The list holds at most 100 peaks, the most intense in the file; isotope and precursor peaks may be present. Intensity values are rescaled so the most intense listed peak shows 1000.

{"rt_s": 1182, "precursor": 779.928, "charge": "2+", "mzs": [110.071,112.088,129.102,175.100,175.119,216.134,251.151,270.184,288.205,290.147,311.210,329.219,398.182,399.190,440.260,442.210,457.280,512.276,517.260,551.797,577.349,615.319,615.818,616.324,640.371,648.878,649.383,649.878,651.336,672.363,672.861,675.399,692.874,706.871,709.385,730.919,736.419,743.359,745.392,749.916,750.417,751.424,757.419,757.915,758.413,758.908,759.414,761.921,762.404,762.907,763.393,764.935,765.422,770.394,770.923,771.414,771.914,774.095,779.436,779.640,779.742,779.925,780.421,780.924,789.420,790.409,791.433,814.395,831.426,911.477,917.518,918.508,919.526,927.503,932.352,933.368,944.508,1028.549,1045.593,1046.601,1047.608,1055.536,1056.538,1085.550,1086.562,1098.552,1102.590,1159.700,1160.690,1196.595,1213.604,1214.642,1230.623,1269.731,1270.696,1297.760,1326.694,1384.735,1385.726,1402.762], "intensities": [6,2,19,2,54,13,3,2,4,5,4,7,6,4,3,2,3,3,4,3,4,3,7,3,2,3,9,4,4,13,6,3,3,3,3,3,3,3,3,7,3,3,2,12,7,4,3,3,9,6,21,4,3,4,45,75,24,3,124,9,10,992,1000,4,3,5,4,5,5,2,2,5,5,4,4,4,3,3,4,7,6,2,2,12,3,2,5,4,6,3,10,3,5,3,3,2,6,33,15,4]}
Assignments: 175.12 y1 | 290.15 y2 | 831.43 y6 | 944.51 y7 | 1102.59 y9 | 551.80 y9++ | 1230.62 y10 | 615.82 y10++ | 672.36 y11++ | 736.42 y12++ | 216.13 b2 | 329.22 b3 | 457.28 b4 | 1269.73 b11 | 1384.74 b12 | 692.87 b12++ | 743.36 y5-NH3 | 814.40 y6-NH3 | 1028.55 y8-NH3 | 1085.55 y9-NH3 | 1213.60 y10-NH3 | 1326.69 y11-NH3 | 311.21 b3-H2O | 440.26 b4-NH3 | 770.92 precursor-H2O++ | 771.41 precursor-NH3++ | 779.93 precursor++ | 112.09 imm. R-NH3 | 616.32 y10++ 13C | 672.86 y11++ 13C | 771.91 precursor-NH3++ 13C | 780.42 precursor++ 13C | 780.92 precursor++ 13C2 | 1086.56 y9-NH3 13C | 1385.73 b12 13C
Putative peptide: SKIQGTLAQWRDR
Match probability: 99%
PTMs: none
Elemental formula: C67H111N23O20
Backbone bonds with an ion: 8 of 12
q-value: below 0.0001
Taxon: Akkermansia muciniphila

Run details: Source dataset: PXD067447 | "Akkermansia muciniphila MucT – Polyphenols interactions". The specimen is from Akkermansia muciniphila ATCC BAA-835. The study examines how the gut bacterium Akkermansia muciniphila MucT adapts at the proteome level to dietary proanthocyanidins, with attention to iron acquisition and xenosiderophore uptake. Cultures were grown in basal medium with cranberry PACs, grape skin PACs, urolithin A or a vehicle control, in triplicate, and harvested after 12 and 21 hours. The sample: strain: MucT (ATCC BAA-835); material: cells; medium: basal medium; treatment: vehicle control; time: 21 h. The sample was digested using trypsin. MS2 spectra: HCD, acquired on Orbitrap Exploris 480.